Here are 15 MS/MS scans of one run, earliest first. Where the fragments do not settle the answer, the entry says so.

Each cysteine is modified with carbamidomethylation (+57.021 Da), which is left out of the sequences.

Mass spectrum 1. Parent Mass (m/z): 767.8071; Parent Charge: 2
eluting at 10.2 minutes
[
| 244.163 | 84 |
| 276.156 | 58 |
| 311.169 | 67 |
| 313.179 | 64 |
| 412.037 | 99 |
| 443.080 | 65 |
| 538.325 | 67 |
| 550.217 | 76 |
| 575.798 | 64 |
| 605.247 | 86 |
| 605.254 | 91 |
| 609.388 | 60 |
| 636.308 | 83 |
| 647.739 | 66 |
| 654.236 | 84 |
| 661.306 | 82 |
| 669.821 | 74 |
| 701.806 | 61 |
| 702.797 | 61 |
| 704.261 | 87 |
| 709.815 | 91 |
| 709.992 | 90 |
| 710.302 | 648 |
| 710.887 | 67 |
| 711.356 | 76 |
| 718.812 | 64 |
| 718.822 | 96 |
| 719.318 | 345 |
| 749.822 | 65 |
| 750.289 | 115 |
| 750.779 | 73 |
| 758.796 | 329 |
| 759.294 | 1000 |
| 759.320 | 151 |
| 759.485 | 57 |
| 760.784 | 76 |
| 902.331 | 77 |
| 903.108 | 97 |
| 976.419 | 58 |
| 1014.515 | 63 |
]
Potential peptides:
1. QVTCENS(+79.97)PKS(+79.97)PK (0.65)
2. QVT(+79.97)CENSPKS(+79.97)PK (0.25)
The site of the modification is ambiguous.
Observed mass: 1533.600 Da
Labelled peaks, assuming the first: y(2)+ = 244.163, b(3)-H2O+ = 311.169, y(5)-H3PO4+ = 538.325, y(10)-H3PO4++ = 605.254, y(5)+ = 636.308, y(10)++ = 654.236, precursor-H3PO4++ = 718.812, precursor-H2O++ = 758.796, precursor-NH3++ = 759.294

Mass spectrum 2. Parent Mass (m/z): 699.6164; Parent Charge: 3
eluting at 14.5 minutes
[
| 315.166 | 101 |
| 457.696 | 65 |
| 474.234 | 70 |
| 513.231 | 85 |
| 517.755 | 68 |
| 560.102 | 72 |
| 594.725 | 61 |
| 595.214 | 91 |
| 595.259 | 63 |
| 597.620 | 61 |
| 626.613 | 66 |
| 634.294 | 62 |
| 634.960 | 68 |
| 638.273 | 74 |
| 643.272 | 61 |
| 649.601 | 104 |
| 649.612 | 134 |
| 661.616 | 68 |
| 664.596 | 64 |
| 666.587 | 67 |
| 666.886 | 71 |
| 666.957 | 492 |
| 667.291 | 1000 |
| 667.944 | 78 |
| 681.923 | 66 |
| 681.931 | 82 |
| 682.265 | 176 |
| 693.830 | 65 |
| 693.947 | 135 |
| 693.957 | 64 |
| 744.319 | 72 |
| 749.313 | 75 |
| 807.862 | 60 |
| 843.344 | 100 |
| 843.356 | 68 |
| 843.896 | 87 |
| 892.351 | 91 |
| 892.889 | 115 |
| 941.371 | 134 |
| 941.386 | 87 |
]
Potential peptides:
1. SQVS(+79.97)EEEGKEVES(+79.97)DKEK (0.85)
Cleavages seen: 3 of 16
Observed mass: 2095.827 Da
Order not shown by the fragments: S1-Q2, S4-E10, V11-K17
Labelled peaks: b(3)+ = 315.166, y(7)++ = 457.696, b(5)-H3PO4+ = 513.231, precursor-H3PO4+++ = 666.957, precursor-H3PO4+++ 13C = 667.291, precursor-NH3+++ = 693.947, y(15)++ = 941.371

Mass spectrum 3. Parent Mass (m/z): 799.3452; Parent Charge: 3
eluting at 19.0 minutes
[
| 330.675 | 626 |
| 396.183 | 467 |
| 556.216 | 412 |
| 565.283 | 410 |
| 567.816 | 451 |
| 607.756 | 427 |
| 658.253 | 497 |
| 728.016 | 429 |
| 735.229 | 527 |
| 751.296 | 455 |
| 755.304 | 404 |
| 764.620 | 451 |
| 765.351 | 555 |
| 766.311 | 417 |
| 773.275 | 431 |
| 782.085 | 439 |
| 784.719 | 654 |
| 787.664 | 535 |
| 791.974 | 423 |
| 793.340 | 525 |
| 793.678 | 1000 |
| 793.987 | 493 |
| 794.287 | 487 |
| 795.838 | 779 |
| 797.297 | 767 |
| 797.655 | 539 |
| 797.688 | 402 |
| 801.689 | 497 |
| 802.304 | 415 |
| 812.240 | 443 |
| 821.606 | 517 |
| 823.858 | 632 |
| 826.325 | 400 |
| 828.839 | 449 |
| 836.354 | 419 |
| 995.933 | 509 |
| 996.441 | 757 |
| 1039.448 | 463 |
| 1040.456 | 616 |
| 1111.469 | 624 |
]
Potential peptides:
1. SSGSSSSGLGTVSNS(+79.97)PASQRT(+79.97)PGK (0.15)
2. SSGSSSSGLGTVS(+79.97)NS(+79.97)PASQRTPGK (0.10)
3. SSGSSSSGLGTVSNS(+79.97)PAS(+79.97)QRTPGK (0.10)
4. SSGSSSSGLGTVS(+79.97)NSPASQRT(+79.97)PGK (0.05)
The site of the modification is ambiguous.
Observed mass: 2395.014 Da
Labelled peaks, assuming the first: precursor-H2O+++ = 793.340, precursor-NH3+++ = 793.678, y(15)++ = 823.858, y(7)-NH3+ = 836.354, y(19)++ = 995.933, y(19)++ 13C = 996.441, y(20)++ = 1039.448, y(22)++ = 1111.469

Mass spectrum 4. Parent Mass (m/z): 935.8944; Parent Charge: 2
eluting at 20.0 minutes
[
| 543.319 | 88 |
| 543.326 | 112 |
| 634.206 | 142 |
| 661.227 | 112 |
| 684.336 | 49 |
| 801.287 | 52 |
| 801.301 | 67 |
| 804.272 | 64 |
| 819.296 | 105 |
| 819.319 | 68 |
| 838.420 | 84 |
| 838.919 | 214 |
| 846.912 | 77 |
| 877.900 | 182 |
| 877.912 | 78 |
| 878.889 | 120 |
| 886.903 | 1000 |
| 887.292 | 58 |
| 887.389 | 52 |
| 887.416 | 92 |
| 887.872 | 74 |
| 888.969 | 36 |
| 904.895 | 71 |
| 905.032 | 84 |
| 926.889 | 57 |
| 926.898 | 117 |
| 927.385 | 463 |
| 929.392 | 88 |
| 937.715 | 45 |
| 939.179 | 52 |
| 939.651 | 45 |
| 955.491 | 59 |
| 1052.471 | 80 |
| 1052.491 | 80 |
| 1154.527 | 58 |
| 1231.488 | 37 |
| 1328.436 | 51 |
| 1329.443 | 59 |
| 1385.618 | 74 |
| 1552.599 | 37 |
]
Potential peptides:
1. RYSSS(+79.97)GTPSSAS(+79.97)PALSR (0.10)
2. RYS(+79.97)SSGTPSSAS(+79.97)PALSR (0.10)
3. RYSS(+79.97)SGTPSSAS(+79.97)PALSR (0.10)
4. RY(+79.97)SSSGTPSSAS(+79.97)PALSR (0.05)
The site of the modification is ambiguous.
Observed mass: 1869.774 Da
Labelled peaks, assuming the first: y(5)+ = 543.326, b(5)+ = 661.227, b(7)-H2O+ = 801.287, b(7)+ = 819.296, precursor-H3PO4++ = 886.903, precursor-H2O++ = 926.889, precursor-NH3++ = 927.385, y(10)+ = 1052.471, b(12)+ = 1328.436, b(12)+ 13C = 1329.443

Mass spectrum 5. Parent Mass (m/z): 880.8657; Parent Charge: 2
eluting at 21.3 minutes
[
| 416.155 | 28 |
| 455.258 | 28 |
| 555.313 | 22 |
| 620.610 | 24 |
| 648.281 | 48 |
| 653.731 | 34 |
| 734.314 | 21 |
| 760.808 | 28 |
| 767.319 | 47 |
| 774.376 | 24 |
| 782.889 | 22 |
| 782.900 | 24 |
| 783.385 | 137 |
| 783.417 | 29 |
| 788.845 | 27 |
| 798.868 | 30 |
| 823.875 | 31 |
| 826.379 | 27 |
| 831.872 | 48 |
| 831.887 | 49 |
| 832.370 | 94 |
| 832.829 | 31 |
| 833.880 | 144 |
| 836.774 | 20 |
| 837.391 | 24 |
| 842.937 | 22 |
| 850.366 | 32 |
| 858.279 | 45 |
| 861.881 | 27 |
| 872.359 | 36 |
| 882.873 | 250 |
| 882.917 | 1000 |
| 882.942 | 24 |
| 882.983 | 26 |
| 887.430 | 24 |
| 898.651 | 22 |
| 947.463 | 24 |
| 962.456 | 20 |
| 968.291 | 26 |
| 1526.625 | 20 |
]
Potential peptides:
1. NIVQHT(+79.97)TDS(+79.97)SLEEK (0.15)
2. NIVQHT(+79.97)TDSS(+79.97)LEEK (0.15)
3. NIVQHTTDS(+79.97)S(+79.97)LEEK (0.10)
4. NIVQHTT(+79.97)DSS(+79.97)LEEK (0.10)
The site of the modification is ambiguous.
Observed mass: 1759.717 Da
Labelled peaks, assuming the first: b(4)+ = 455.258, y(10)++ = 653.731, precursor-H3PO4++ = 831.872, precursor-H3PO4++ 13C = 832.370, precursor-NH3++ = 872.359

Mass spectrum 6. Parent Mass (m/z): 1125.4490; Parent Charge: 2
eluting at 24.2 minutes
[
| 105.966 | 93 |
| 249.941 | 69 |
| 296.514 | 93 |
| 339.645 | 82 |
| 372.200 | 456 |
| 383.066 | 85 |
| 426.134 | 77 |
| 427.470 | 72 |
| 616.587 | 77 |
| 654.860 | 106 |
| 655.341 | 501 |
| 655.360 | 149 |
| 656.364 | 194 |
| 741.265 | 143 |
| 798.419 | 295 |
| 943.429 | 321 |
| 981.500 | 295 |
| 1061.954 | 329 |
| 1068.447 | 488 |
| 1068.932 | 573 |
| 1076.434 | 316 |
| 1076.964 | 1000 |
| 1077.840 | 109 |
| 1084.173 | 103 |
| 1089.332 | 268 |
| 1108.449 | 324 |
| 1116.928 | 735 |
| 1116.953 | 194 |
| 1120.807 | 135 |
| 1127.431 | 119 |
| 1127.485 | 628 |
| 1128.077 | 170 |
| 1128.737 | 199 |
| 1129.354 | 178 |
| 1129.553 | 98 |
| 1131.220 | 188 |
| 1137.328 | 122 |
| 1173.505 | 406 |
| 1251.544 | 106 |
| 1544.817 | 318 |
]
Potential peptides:
1. RNTS(+79.97)SDNS(+79.97)DVEVMPAQSPR (0.25)
2. RNTSS(+79.97)DNS(+79.97)DVEVMPAQSPR (0.25)
The site of the modification is ambiguous.
Observed mass: 2248.883 Da
Labelled peaks, assuming the first: b(3)+ = 372.200, y(6)+ = 655.360, b(6)+ = 741.265, precursor-NH3++ = 1116.928, b(9)+ = 1137.328

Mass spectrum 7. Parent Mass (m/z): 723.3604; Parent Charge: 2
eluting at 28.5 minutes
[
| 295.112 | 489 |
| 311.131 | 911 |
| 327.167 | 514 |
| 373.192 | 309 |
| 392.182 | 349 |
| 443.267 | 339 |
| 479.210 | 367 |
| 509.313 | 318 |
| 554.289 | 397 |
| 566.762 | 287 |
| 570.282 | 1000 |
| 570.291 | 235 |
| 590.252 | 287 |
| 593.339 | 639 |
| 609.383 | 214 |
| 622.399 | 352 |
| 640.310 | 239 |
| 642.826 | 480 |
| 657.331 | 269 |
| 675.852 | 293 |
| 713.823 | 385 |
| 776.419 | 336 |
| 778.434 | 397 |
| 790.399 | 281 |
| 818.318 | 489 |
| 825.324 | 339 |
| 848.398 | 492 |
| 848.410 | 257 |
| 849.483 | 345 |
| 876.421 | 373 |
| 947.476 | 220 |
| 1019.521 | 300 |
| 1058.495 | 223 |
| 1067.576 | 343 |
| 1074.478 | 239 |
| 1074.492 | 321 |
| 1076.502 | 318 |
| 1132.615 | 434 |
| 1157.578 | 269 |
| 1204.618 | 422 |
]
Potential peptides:
1. GSPSVAASS(+79.97)PPAIPK (0.90)
Cleavages seen: 5 of 14
Observed mass: 1444.706 Da
Order not shown by the fragments: G1-P3, S4-A6, P10-K15
Labelled peaks: b(7)+ = 570.291, y(6)+ = 622.399, y(13)-NH3++ = 642.826, b(8)+ = 657.331, y(9)-H3PO4+ = 849.483, y(8)+ = 876.421, y(9)+ = 947.476, y(12)+ = 1204.618

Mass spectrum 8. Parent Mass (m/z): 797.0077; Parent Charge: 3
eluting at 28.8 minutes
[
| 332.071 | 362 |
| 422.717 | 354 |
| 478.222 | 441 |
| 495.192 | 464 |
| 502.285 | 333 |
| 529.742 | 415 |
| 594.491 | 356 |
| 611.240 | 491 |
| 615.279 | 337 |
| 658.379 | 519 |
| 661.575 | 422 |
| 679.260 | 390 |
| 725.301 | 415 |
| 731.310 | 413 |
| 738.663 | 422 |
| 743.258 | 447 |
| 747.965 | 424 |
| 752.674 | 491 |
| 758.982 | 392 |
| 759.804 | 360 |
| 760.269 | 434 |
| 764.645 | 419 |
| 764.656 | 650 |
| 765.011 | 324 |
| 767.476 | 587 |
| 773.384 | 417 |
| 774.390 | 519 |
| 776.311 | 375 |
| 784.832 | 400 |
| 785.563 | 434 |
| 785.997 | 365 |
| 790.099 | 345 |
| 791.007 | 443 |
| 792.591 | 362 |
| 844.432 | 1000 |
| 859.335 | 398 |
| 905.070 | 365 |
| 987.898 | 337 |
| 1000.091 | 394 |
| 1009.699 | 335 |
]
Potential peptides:
1. KMEEEGVS(+79.97)VSEMEATGAQGPSR (0.40)
2. KMEEEGVSVS(+79.97)EMEATGAQGPSR (0.20)
The site of the modification is ambiguous.
Observed mass: 2388.001 Da
Labelled peaks, assuming the first: y(9)++ = 422.717, b(10)-H3PO4++ = 529.742, y(8)+ = 773.384, y(15)-H2O++ = 784.832, precursor-H2O+++ = 791.007, y(9)+ = 844.432, b(15)++ = 859.335

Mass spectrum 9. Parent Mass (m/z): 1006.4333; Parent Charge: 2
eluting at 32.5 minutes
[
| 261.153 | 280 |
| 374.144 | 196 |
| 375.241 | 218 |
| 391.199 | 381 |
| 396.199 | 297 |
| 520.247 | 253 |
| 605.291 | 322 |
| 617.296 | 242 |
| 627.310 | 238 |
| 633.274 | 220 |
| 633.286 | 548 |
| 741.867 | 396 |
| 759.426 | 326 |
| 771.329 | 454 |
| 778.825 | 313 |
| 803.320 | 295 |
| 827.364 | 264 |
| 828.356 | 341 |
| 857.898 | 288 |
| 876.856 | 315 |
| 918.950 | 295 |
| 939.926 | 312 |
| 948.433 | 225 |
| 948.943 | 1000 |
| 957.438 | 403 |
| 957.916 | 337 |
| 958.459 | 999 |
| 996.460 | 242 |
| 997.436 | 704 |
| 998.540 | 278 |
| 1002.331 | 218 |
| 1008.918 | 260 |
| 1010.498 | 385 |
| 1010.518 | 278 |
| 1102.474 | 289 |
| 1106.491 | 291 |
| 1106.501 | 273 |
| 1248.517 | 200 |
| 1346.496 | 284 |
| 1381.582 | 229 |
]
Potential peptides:
1. FLEENSS(+79.97)DPTYTSSLGGK (0.55)
2. FLEENS(+79.97)SDPTYTSSLGGK (0.25)
The site of the modification is ambiguous.
Observed mass: 2010.852 Da
Labelled peaks, assuming the first: y(3)+ = 261.153, a(5)+ = 605.291, b(5)+ = 633.286, y(15)-NH3++ = 803.320, y(16)-H3PO4++ = 827.364, precursor-H3PO4++ = 957.438, precursor-H2O++ = 997.436, b(8)+ = 1002.331, y(10)+ = 1010.518, b(10)-H3PO4+ = 1102.474, b(11)-NH3+ = 1346.496

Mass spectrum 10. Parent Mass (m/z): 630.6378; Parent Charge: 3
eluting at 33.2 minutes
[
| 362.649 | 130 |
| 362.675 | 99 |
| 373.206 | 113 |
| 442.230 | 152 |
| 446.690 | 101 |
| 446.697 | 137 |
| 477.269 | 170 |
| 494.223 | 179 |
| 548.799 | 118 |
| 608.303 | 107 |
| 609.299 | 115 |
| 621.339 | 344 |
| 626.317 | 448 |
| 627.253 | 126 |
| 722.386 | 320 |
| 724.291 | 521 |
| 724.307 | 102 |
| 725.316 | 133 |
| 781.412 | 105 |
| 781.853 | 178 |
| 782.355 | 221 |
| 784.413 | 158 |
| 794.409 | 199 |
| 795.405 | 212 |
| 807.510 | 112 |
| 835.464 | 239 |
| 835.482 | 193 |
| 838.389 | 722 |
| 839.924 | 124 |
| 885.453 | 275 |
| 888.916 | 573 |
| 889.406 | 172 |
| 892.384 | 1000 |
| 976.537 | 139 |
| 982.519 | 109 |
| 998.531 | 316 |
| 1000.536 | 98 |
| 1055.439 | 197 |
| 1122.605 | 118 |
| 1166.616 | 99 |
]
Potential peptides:
1. LTIQEHLYPAPSS(+79.97)PEK (0.95)
Cleavages seen: 8 of 15
Observed mass: 1888.892 Da
Order not shown by the fragments: Q4-H6, P9-A10, P11-S13, P14-K16
Labelled peaks: y(6)++ = 362.649, y(3)+ = 373.206, y(4)-H3PO4+ = 442.230, y(8)++ = 446.697, y(6)-H3PO4+ = 626.317, b(6)+ = 722.386, y(6)+ = 724.291, y(13)++ = 781.853, y(13)++ 13C = 782.355, y(8)-H3PO4+ = 794.409, b(7)+ = 835.464, y(14)++ = 838.389, y(15)-H3PO4++ = 839.924, y(15)++ = 888.916, y(8)+ = 892.384, b(8)+ = 998.531, y(9)+ = 1055.439, b(10)+ = 1166.616

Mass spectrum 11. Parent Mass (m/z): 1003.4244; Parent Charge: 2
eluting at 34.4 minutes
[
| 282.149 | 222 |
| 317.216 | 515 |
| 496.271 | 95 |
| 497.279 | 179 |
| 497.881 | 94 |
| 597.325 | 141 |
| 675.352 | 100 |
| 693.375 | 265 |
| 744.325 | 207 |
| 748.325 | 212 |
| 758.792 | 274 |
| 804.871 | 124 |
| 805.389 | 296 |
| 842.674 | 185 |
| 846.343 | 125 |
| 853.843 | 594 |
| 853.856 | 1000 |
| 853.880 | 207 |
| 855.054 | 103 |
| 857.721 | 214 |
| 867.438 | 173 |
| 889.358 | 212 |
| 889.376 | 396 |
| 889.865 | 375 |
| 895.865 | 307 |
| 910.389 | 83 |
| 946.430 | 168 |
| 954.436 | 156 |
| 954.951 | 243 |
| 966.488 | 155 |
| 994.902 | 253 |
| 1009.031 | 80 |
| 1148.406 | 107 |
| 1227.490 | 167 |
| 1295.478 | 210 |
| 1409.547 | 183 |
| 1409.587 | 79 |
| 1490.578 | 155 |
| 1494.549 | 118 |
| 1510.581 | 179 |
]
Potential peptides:
1. EVAPVTNFSDS(+79.97)DDTMVAK (0.40)
2. EVAPVTNFS(+79.97)DSDDTMVAK (0.40)
3. EVAPVTNFSDSDDT(+79.97)MVAK (0.10)
The site of the modification is ambiguous.
Observed mass: 2004.834 Da
Labelled peaks, assuming the first: b(3)-H2O+ = 282.149, y(3)+ = 317.216, b(5)+ = 496.271, b(6)+ = 597.325, y(15)-H3PO4++ = 804.871, y(15)++ = 853.856, y(16)++ = 889.376, precursor-H3PO4++ = 954.436, precursor-NH3++ = 994.902, y(10)+ = 1148.406, b(11)+ = 1227.490, y(11)+ = 1295.478, y(12)+ = 1409.547, y(13)+ = 1510.581

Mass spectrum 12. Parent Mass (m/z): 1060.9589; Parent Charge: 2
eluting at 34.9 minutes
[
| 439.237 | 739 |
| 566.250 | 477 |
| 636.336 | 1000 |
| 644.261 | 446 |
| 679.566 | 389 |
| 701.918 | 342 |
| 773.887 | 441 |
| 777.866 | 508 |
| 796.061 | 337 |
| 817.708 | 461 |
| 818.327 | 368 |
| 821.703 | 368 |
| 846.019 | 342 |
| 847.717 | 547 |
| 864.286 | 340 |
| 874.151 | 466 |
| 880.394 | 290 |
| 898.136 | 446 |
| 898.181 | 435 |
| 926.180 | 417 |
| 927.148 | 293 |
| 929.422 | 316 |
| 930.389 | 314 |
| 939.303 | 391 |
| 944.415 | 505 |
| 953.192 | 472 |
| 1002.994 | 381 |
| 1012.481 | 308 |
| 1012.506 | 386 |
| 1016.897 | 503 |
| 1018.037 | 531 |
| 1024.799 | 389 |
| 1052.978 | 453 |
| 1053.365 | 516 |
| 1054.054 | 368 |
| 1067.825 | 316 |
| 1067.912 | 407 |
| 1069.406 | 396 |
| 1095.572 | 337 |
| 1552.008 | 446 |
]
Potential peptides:
1. SFENSPGDLGNSS(+79.97)LPTAGYK (0.20)
2. SFENSPGDLGNS(+79.97)SLPTAGYK (0.20)
3. SFENS(+79.97)PGDLGNSSLPTAGYK (0.10)
4. S(+79.97)FENSPGDLGNSSLPTAGYK (0.05)
The site of the modification is ambiguous.
Observed mass: 2119.903 Da
Labelled peaks, assuming the first: y(6)+ = 636.336, b(6)-H2O+ = 644.261, b(9)-NH3+ = 930.389

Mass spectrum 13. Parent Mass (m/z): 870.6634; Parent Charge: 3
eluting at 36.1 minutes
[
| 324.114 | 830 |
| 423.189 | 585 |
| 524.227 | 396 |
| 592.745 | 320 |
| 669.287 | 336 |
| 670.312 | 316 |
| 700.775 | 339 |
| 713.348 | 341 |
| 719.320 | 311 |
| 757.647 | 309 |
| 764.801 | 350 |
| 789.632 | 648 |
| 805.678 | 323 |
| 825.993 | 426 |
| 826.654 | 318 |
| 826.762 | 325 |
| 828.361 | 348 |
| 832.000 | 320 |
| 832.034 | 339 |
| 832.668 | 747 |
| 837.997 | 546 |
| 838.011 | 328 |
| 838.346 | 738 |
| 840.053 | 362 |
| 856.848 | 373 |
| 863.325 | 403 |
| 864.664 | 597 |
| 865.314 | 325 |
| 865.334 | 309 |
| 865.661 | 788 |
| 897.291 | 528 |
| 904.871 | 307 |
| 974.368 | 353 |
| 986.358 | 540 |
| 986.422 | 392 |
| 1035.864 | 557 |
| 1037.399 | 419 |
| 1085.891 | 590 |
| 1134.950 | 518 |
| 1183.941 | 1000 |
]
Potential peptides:
1. QDPVTYIS(+79.97)ET(+79.97)DEEDDFMCKK (0.85)
Cleavages seen: 5 of 19
Observed mass: 2608.968 Da
Order not shown by the fragments: Q1-D2, P3-V4, T5-I7, S8-D14, F16-K20
Labelled peaks: b(3)-NH3+ = 324.114, b(4)-NH3+ = 423.189, b(5)-NH3+ = 524.227, y(9)-NH3++ = 592.745, y(5)+ = 713.348, y(12)-H3PO4++ = 764.801, y(18)+++ = 789.632, y(6)+ = 828.361, precursor-H3PO4+++ = 837.997, precursor-H2O+++ = 864.664, y(13)++ = 897.291, y(15)-H3PO4++ = 986.358, y(16)++ = 1085.891, y(18)-H3PO4++ = 1134.950, y(18)++ = 1183.941

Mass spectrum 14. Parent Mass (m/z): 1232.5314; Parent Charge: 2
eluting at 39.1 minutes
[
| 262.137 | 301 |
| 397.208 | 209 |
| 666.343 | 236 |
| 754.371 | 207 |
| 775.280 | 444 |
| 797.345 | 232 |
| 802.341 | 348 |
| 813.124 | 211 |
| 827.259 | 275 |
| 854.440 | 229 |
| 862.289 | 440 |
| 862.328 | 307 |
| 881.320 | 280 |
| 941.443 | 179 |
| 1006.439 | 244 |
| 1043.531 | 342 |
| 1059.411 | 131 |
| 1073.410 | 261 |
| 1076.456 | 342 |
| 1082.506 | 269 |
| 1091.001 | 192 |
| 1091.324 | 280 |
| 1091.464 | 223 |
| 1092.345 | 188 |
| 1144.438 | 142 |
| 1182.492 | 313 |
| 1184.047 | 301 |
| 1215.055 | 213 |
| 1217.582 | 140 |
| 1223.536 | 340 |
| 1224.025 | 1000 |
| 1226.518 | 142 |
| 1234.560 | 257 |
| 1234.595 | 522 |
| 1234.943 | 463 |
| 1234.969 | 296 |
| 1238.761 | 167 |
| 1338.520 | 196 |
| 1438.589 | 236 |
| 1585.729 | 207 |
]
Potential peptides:
1. QGSPDQVS(+79.97)PVSEMTSTSLYQDK (0.60)
2. QGS(+79.97)PDQVSPVSEMTSTSLYQDK (0.30)
The site of the modification is ambiguous.
Observed mass: 2463.048 Da
Labelled peaks, assuming the first: y(2)+ = 262.137, y(5)+ = 666.343, y(7)+ = 854.440, b(8)-NH3+ = 862.289, y(8)+ = 941.443, y(20)-H3PO4++ = 1091.001, b(11)-H2O+ = 1144.438, precursor-H2O++ = 1223.536, precursor-NH3++ = 1224.025, y(14)+ = 1585.729

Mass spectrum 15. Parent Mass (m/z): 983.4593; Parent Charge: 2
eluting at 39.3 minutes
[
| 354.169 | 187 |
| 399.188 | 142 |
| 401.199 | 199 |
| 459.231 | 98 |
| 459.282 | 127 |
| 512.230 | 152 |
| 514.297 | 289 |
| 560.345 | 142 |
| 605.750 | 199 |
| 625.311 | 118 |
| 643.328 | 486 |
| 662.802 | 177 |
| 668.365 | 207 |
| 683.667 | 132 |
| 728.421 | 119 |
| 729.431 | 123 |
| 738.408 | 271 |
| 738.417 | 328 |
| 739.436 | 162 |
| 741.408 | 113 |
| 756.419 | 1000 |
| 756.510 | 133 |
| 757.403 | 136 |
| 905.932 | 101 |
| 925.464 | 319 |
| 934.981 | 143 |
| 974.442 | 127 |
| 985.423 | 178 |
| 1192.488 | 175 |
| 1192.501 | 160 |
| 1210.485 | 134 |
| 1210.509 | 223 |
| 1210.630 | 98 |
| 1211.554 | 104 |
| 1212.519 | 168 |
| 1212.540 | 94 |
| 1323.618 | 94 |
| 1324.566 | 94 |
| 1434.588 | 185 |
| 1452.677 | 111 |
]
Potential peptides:
1. ASLELELPSS(+79.97)PDSTGGTPK (0.20)
2. ASLELELPSSPDSTGGT(+79.97)PK (0.15)
3. ASLELELPSSPDS(+79.97)TGGTPK (0.10)
4. ASLELELPS(+79.97)SPDSTGGTPK (0.05)
The site of the modification is ambiguous.
Observed mass: 1964.904 Da
Labelled peaks, assuming the first: b(4)+ = 401.199, b(5)+ = 514.297, y(12)++ = 605.750, b(6)-H2O+ = 625.311, b(6)+ = 643.328, a(7)+ = 728.421, b(7)-H2O+ = 738.408, b(7)+ = 756.419, precursor-H2O++ = 974.442, y(12)-H2O+ = 1192.488, y(12)+ = 1210.509, y(14)-H2O+ = 1434.588

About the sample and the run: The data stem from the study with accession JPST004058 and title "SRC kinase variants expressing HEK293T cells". organism=Homo sapiens. Lysate digested with EasyPep Mini kit; phosphopeptides enriched with High-Select TiO2 kit; LC-MS/MS. Proteins were digested with trypsin.